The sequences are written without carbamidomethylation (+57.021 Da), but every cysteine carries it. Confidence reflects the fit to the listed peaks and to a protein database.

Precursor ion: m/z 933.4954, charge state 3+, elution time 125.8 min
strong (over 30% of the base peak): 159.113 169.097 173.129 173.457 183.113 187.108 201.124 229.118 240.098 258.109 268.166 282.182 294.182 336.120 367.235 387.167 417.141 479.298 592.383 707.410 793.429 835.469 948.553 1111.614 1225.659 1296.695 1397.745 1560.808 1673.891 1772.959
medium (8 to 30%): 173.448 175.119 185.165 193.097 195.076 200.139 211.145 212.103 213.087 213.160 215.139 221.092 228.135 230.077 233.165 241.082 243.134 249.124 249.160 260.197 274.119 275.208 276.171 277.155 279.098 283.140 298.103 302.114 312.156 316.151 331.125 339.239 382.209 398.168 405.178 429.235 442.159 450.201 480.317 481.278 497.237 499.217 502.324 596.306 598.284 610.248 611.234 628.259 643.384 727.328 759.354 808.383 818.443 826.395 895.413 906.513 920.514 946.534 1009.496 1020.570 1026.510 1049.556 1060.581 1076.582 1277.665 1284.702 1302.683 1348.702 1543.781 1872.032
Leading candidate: ISVETDNPAVVIYTANYLQDIGFKK (confidence 99%)
Modifications: none; Formula: C128H200N30O40; Calculated monoisotopic mass: 2797.4538 Da; Precursor error: +3.8 ppm; Intensity explained: 46%; Bond coverage: 17 of 24; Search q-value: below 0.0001; Protein match: Aldose 1-epimerase (HMPREF0397_1970, D5RFI5); Organism: Fusobacterium nucleatum
Fragment annotation:
* 275.208 = y2 +KK
* 479.298 = y4 +GF
* 592.383 = y5 +I
* 707.410 = y6 +D
* 835.469 = y7 +Q
* 948.553 = y8 +L
* 1111.614 = y9 +Y
* 1225.659 = y10 +N
* 1296.695 = y11 +A
* 1397.745 = y12 +T
* 1560.808 = y13 +Y
* 1673.891 = y14 +I
* 1772.959 = y15 +V
* 1872.032 = y16 +V
* 1020.570 = y18²⁺ +PA
* 201.124 = b2 +IS
* 429.235 = b4 +VE
* 759.354 = b7 +TDN
* 1026.510 = b10 +PAV
* 818.443 = y7-NH3
* 1543.781 = y13-NH3
* 183.113 = b2-H2O
* 282.182 = b3-H2O
* 173.129 = a2
* 268.166 = int. PAV
* 283.140 = int. NPA
* 316.151 = int. SVE
* 331.125 = int. TDN
* 367.235 = int. PAVV
* 382.209 = int. NPAV
* 398.168 = int. DNPA
* 450.201 = int. YTAN
* 480.317 = int. PAVVI
* 643.384 = int. PAVVIY

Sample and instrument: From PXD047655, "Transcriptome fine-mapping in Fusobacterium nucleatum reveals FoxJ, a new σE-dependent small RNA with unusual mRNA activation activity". Sample species: Fusobacterium nucleatum subsp. nucleatum ATCC 23726. Sample details: strain: ATCC 23726; material: cells; genome: NZ_CP028109.1. Digestion protease: trypsin. The peptide ions were fragmented by HCD; the mass spectrometer was Orbitrap Fusion.